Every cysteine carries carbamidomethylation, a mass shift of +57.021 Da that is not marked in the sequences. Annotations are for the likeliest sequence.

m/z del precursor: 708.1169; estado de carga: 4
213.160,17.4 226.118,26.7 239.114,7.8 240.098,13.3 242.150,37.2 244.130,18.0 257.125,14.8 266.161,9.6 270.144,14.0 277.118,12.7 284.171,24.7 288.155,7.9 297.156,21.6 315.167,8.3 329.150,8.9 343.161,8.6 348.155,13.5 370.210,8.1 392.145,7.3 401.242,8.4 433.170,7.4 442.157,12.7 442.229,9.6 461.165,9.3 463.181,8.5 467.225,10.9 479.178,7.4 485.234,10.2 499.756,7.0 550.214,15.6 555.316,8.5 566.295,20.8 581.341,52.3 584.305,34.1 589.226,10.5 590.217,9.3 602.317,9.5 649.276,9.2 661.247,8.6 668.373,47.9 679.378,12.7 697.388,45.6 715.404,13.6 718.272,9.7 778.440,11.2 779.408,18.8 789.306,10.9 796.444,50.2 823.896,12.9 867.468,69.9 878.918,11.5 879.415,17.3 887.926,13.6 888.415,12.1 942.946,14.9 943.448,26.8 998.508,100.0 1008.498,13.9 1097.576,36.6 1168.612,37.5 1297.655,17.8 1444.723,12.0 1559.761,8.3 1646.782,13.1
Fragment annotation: y2 284.171 | y5 581.341 | y6 668.373 | y8 867.468 | y9 998.508 | y9(2+) 499.756 | y10 1097.576 | y11 1168.612 | y12 1297.655 | y13 1444.723 | y14 1559.761 | y15 1646.782 | y15(2+) 823.896 | y16(2+) 887.926 | y18(2+) 1008.498 | b3 244.130 | b4 315.167 | b7 602.317 | b8 715.404 | y2-18 266.161 | y7-17 779.408 | y16-18(2+) 878.918 | y16-17(2+) 879.415 | y17-18(2+) 942.946 | y17-17(2+) 943.448 | b3-18 226.118 | b4-18 297.156 | b6-18 485.234 | b7-18 584.305 | b8-18 697.388 | int(VL) 213.160 | int(LQ) 242.150 | int(QQ) 257.125 | int(STV-18) 270.144 | int(FE) 277.118 | int(STV) 288.155 | int(FEA) 348.155 | int(LQQ) 370.210 | int(DFE) 392.145 | int(STVL) 401.242 | int(DFEA) 463.181 | int(SDFE) 479.178
Best match: AATASTVLVLQQSDFEAVMAQSPSLHK
Confidence: 0.99
Elemental formula: C123H201N33O41S
Precursor mass error: +0.2 ppm
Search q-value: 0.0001
Source protein: Cyclic nucleotide-binding domain protein (MXAN_6248, Q1CYZ6)
Organism: Myxococcus xanthus

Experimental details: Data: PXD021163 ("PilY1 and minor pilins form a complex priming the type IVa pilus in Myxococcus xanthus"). The sample originates from Myxococcus xanthus DK 1622. Recorded for this sample: strain: DK1622 derivative. The protease used was trypsin. The instrument was Q Exactive.